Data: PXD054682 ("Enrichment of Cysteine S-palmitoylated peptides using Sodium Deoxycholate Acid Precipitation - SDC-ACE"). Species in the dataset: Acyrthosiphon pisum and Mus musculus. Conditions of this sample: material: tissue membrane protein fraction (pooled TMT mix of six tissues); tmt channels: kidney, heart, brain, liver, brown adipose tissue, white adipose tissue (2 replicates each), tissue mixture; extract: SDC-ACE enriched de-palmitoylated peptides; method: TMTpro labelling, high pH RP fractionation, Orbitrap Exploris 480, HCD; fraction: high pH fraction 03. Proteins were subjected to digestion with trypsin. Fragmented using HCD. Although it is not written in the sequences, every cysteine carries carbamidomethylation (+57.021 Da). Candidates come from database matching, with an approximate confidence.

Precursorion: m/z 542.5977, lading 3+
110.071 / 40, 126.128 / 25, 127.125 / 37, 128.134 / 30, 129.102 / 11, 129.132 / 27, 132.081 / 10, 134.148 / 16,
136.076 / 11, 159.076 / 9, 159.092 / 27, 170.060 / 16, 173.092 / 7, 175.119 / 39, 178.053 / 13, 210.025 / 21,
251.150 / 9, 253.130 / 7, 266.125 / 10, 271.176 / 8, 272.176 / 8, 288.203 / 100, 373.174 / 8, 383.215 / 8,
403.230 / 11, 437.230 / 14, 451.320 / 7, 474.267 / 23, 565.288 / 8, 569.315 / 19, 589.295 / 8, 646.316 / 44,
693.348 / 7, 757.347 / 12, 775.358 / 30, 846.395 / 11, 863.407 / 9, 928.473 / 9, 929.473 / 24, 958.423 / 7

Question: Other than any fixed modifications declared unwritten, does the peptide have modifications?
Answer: No modification to report.

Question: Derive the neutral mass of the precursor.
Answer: 1624.771 Da, the result of (m/z minus 1.00728) times 3.

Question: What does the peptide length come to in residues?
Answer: 14 amino acid residues.

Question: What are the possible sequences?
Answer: WIHQQSAEGDADIR - 0.90

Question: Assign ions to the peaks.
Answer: y1 175.119; y2 288.203; y3 403.230; y4 474.267; y5 589.295; y6 646.316; y7 775.358; y8 846.395; b3 437.230; b4 565.288; b5 693.348; y2-NH3 271.176; y7-H2O 757.347; a2 272.176; SA internal 159.076; IH internal 251.150; HQ internal 266.125; imm. H 110.071; imm. W 159.092

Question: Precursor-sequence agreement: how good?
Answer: The error is +7.3 ppm relative to the theoretical m/z of 542.5937.